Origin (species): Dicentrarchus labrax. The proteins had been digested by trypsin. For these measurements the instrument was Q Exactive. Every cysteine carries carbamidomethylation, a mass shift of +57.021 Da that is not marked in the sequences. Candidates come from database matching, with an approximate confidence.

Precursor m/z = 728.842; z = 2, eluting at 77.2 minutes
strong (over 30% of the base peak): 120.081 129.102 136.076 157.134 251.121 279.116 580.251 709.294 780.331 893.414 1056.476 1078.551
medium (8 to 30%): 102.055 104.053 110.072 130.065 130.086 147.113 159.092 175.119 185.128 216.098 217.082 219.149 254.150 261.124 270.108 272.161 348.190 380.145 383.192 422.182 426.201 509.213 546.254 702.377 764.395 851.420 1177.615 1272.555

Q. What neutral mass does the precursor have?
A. It is 1455.669 Da, since (m/z − 1.00728) × 2 gives that value.

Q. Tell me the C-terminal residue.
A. The residue is arginine (R).

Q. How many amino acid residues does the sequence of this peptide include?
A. Its length is 13 residues.

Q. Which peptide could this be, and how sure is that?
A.
1) ALSEYLAEASSCR (0.99)

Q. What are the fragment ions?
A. 102.06 [imm. E], 136.08 [imm. Y], 157.13 [a2], 175.12 [y1], 185.13 [b2], 217.08 [int SE], 254.15 [b3-H2O], 272.16 [b3], 348.19 [int YLA], 380.15 [int SEY], 383.19 [b4-H2O], 422.18 [y3], 509.21 [y4], 546.25 [b5-H2O], 580.25 [y5], 709.29 [y6], 780.33 [y7], 893.41 [y8], 1056.48 [y9], 1272.56 [y11]

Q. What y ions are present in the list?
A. y1, y3, y4, y5, y6, y7, y8, y9 and y11.

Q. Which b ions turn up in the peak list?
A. b2 and b3.

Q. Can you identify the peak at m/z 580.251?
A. You are looking at y5 at m/z 580.251, which corresponds to the last 5 residues (ASSCR), charge 1+.

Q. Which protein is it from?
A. Complement component C8 beta chain (A0A8P4GIN7), residues 869 to 881; it is shared, with other genes numbering 3.